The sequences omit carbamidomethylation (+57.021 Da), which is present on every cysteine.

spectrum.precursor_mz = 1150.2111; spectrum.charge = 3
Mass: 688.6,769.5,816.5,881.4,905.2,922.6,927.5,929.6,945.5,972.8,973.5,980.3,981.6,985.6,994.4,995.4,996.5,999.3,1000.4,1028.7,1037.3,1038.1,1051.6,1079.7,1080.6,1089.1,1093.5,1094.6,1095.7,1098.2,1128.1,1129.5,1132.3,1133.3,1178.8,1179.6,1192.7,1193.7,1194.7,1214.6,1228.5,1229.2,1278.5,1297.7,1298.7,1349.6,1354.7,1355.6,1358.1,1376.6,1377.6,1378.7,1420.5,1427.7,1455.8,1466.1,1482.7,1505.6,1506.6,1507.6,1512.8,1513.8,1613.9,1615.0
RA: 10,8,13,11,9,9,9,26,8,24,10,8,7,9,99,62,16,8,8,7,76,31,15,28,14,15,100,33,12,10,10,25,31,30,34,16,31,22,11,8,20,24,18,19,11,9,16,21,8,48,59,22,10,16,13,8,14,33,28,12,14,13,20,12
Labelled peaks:
- y8, 994.4
- y9 +V, 1093.5
- y10 +V, 1192.7
- y18++, 972.8
- y19++ +E, 1037.3
- y27++, 1482.7
- b9, 999.3
- b12 +FMV, 1376.6
- b13 +E, 1505.6
- b16++ +PIQ, 922.6
- b20++, 1079.7
- b22++ +VV, 1178.8
- b10-NH3 or b21++, 1129.5
- y8 isotope, 995.4
- y9 isotope, 1094.6
- y10 isotope, 1193.7
- b13 isotope, 1506.6
Rank 1: ELQDPNCAAFMVEPIQGEAGVVVPQEGYLCK (prob. 0.90)
PTMs: only the fixed ones
Chemical formula: C150H234N38O49S3
Precursor error: -1.0 ppm
Matched intensity: 49%
Measured neutral mass: 3447.611 Da
Residues whose order the peaks leave open: E1-D4, P5-A9, F10-V12, P14-Q16, G17-G20, P24-K31

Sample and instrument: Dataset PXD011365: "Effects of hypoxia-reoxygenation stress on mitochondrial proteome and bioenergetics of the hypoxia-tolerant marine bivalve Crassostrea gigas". Taxon: Magallana gigas. Recorded for this sample: material: gill mitochondria; extract: phosphoprotein-enriched mitochondrial proteins. Protein digestion was performed with trypsin. Fragment m/z values are accurate only to about 0.5.